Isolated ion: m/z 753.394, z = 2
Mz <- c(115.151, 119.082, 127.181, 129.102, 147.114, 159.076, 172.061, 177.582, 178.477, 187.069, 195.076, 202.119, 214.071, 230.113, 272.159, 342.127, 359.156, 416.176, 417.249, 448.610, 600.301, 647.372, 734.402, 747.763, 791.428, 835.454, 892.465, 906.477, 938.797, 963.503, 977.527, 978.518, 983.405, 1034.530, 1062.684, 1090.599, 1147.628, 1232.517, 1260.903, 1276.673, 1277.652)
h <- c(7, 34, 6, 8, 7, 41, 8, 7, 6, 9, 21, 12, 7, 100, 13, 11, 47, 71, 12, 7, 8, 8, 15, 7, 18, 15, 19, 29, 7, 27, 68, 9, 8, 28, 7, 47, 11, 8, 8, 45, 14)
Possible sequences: {"TQE[Carbamidomethyl]IAATSSTVNVK": 0.65}
Measured neutral mass: 1504.773 Da
Peak identities: y1-H2O at 129.102 | y1 at 147.114 | a2 at 202.119 | b2 at 230.113 | b3 at 416.176 | b5 at 600.301 | y6 at 647.372 | y7 at 734.402 | y8 at 835.454 | y9 at 906.477 | y10 at 977.527 | y11 at 1090.599 | y12 at 1276.673

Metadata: The sample was prepared from Flavobacterium johnsoniae. Conditions of this sample: strain: CJ1827 (streptomycin-resistant derivative of ATCC 17061); material: cell lysate; medium: Casitone Yeast Extract (CYE); extract: anti-GFP co-immunoprecipitation after DSSO cross-linking. Digestion: trypsin. Source instrument: Q Exactive Plus. Processing: isotope clusters collapsed and converted to charge 1; other peaks left as measured.